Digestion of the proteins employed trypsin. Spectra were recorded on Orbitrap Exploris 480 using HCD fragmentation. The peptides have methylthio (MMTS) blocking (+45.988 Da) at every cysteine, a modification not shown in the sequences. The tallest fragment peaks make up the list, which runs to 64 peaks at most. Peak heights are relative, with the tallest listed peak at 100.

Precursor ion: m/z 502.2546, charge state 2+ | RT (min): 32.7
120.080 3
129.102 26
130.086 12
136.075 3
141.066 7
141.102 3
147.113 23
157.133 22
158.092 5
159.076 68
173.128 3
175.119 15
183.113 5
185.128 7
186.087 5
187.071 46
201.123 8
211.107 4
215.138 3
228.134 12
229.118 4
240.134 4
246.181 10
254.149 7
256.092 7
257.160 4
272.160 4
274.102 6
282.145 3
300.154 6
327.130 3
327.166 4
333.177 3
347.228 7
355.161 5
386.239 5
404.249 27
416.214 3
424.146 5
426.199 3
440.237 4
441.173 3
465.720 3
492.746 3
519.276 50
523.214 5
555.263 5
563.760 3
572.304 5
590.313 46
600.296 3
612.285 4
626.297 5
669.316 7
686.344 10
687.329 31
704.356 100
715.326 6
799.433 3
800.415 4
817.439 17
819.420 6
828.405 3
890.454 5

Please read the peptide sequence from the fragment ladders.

The precursor at m/z 502.2546 with charge 2+ has a neutral mass of 1002.495 Da.

Reading the y ions from the C-terminus, with water plus a proton (19.018) as the start:
y1 147.113: +128.095 = K
y2 246.181: +99.068 = V
y3 347.228: +101.047 = T
y4 404.249: +57.021 = G
y5 519.276: +115.027 = perhaps D
y6 590.313: +71.037 = A
y7 704.356: +114.043 = N
y8 817.439: +113.083 = L/I
What is left from the last y ion to MH+: 186.06 = perhaps W, or A + D, or E + G (order unknown)

b ladder (N-terminus first), start = proton (1.007):
b ion 187.071: +186.064 = perhaps W, or A + D, or E + G (order unknown)
b ion 300.154: +113.083 = L/I

What the steps support is <186.064>LNA<115.027>GTVK; they leave the rest open. Mass does not tell L from I, so L stands for either.

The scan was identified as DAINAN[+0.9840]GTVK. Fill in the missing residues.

Gap 186.064 -> DA (186.064)
Gap 115.027 -> N[+0.9840] (115.027)
Total: 1002.498 Da calculated, 1002.495 Da from the precursor.

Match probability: 99%
Ions assigned: {"129.102": "y1-H2O", "130.086": "y1-NH3", "147.113": "y1", "157.133": "internal-AI-CO", "158.092": "internal-NA-CO", "159.076": "a2", "173.128": "internal-TV-CO", "183.113": "internal-TV-H2O", "185.128": "internal-AI", "186.087": "internal-NA", "187.071": "b2", "201.123": "internal-TV", "228.134": "internal-IN", "246.181": "y2", "256.092": "internal-N[+0.9840]GT-H2O", "272.160": "a3", "274.102": "internal-N[+0.9840]GT", "282.145": "b3-H2O", "300.154": "b3", "347.228": "y3", "386.239": "y4-H2O", "404.249": "y4", "519.276": "y5", "572.304": "y6-H2O", "590.313": "y6", "686.344": "y7-H2O", "687.329": "y7-NH3", "704.356": "y7", "799.433": "y8-H2O", "800.415": "y8-NH3", "817.439": "y8"}